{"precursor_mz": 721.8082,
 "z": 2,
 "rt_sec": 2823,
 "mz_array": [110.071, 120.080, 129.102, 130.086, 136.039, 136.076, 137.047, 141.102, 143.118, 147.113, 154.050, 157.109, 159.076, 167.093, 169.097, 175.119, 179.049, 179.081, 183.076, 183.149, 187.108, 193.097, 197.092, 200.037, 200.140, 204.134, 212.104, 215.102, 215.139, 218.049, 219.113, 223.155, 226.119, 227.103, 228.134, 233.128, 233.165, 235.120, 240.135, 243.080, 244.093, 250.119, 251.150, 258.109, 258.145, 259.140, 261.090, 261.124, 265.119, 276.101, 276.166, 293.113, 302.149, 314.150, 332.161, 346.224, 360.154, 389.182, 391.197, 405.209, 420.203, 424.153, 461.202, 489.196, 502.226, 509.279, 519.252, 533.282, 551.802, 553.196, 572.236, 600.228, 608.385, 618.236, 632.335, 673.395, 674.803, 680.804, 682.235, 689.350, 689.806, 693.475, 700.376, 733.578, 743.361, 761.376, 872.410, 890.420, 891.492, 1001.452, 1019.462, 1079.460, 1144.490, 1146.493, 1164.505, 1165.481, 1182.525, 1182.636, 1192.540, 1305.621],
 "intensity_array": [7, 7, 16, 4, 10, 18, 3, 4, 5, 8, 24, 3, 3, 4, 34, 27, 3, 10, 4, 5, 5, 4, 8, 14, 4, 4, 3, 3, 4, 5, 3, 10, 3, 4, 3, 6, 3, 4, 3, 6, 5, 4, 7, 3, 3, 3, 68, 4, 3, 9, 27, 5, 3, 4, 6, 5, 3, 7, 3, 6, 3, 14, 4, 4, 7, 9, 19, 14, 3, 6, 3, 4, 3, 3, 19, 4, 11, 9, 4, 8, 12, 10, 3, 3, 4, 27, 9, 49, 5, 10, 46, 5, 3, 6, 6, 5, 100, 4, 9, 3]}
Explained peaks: 175.12 (y1); 276.17 (y2); 405.21 (y3); 519.25 (y4); 632.34 (y5); 761.38 (y6); 890.42 (y7); 1019.46 (y8); 1182.53 (y9); 261.09 (b2); 424.15 (b3); 553.20 (b4); 682.24 (b5); 157.11 (y1-18); 259.14 (y2-17); 502.23 (y4-17); 743.36 (y6-18); 872.41 (y7-18); 1001.45 (y8-18); 1164.51 (y9-18); 243.08 (b2-18); 200.14 (internal IN-28); 228.13 (internal IN); 244.09 (internal NE); 265.12 (internal YE-28); 293.11 (internal YE); 136.08 (immonium Y)
Proposed peptides:
* (+42.01)-SMYEEEINETR - very high, 99%
PTMs: acetylation on the N-terminus
Share of listed intensity explained: 53%
Backbone bonds with an ion: 9 of 10
Taxon: Homo sapiens
Neutral mass: 1441.602 Da
Order not shown by the fragments: S1-M2

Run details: The sample was prepared from Homo sapiens. Experimental condition: clinical group: histologically normal; time: adult; material: B cells; extract: SDS-PAGE gel protein fractionation; method: gel fractionation, LTQ Orbitrap Elite; fraction: 10. Peptides were generated by digestion with trypsin. Fragmentation technique: HCD.